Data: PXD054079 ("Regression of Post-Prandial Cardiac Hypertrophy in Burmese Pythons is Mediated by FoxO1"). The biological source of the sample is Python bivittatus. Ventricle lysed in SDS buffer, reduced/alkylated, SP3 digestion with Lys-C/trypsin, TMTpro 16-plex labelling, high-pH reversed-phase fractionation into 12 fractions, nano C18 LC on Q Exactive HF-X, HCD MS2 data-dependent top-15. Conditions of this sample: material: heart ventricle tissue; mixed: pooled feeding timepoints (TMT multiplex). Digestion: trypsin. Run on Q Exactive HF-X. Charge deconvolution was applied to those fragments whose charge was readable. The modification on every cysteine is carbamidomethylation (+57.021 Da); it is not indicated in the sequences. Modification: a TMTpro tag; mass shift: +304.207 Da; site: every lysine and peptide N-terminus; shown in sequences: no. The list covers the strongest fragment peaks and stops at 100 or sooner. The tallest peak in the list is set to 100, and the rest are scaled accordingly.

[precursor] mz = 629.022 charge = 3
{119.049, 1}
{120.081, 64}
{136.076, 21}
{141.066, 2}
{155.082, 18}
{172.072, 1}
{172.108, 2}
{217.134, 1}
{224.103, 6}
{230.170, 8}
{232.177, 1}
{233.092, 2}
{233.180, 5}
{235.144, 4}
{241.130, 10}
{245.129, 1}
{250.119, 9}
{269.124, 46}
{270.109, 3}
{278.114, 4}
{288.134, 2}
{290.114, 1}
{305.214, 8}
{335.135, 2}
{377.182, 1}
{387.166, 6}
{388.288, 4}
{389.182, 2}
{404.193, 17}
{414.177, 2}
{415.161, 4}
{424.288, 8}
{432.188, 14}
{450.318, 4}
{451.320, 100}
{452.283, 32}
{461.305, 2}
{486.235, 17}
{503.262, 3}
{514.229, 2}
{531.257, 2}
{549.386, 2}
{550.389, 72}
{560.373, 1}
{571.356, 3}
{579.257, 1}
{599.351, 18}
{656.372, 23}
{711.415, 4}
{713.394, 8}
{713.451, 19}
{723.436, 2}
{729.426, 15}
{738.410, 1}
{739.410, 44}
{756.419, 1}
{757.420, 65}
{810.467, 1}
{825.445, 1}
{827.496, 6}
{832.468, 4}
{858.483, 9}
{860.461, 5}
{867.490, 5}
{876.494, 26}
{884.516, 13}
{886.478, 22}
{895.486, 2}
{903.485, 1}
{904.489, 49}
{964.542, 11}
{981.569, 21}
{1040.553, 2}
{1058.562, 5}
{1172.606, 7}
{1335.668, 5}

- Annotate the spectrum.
  y(1): 451.32
y(2): 550.39
b(4): 757.42
immonium F: 120.08
b(5): 904.49
int. PGN: 269.12
b(4)-H2O: 739.41
b(1): 452.28
a(5): 876.49
b(3): 656.37
b(5)-H2O: 886.48
immonium Y: 136.08
y(6): 981.57
y(3): 713.45
b(2): 599.35
int. PG: 155.08
a(4): 729.43
int. PGNY: 432.19
y(5): 884.52
y(6)-NH3: 964.54
int. NY-CO: 250.12
tag ion: 305.21
a(1): 424.29
b(8): 1172.61
y(4): 827.50
b(9): 1335.67
b(7): 1058.56
y(5)-NH3: 867.49
int. NY: 278.11
a(2): 571.36
int. GNY: 335.14
b(7)-H2O: 1040.55
int. PGNYV: 531.26
int. FP-CO: 217.13
y(4)-NH3: 810.47
int. NYV: 377.18
int. GN: 172.07
int. FP: 245.13

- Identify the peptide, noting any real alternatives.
  #1 FFGTFPGNYVK (near certain)

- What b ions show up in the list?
  b1, b2, b3, b4, b5, b7, b8 and b9.